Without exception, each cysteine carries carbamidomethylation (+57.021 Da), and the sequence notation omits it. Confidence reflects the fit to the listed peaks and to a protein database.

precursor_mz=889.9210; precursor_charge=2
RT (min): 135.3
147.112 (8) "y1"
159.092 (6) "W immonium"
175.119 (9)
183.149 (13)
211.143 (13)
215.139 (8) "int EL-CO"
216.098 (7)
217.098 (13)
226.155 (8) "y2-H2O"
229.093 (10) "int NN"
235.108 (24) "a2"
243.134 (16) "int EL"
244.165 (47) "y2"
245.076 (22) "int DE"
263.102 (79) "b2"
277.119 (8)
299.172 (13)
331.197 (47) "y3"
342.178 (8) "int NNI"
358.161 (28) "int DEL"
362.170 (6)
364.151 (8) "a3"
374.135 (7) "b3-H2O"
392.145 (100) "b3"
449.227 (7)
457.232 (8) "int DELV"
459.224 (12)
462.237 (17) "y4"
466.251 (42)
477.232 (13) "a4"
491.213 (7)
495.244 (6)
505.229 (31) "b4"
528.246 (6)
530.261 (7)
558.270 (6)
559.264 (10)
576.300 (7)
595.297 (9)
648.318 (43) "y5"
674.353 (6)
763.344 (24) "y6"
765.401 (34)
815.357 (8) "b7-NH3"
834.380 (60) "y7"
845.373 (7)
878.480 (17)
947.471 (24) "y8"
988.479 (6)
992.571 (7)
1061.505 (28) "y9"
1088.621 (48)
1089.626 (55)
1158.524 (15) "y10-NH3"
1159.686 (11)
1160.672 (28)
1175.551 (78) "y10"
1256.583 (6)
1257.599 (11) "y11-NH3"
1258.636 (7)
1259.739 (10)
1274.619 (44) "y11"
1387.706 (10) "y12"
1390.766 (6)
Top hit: FDELVNNIADWMSPK - 99%
Formula: C80H119N19O25S
Precursor mass error: -4.0 ppm
Share of listed intensity explained: 65%
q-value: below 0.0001
From protein: General secretion pathway protein GspK (B9G79_10930, A0A1Z3NDF9)
Probable co-eluting peptide: QGLFEVQDAASQMVAPLLGIEPGHR, 3+, precursor 888.46. Ions: y1 175.119, b3 299.172, y4 466.251, y5 595.297, b6 674.353, y7 765.401, y8 878.480, b9 988.479, y10 1088.621

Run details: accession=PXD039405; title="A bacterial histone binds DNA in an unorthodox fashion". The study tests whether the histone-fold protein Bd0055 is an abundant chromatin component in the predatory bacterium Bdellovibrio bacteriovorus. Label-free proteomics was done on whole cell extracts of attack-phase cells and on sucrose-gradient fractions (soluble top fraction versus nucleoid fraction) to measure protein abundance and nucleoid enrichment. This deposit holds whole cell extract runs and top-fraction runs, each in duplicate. The sample: organism: Bdellovibrio bacteriovorus; material: cells; extract: whole cell extract; method: Q Exactive, HCD, 120 min gradient. The digesting enzyme was trypsin. Precursors were fragmented using HCD.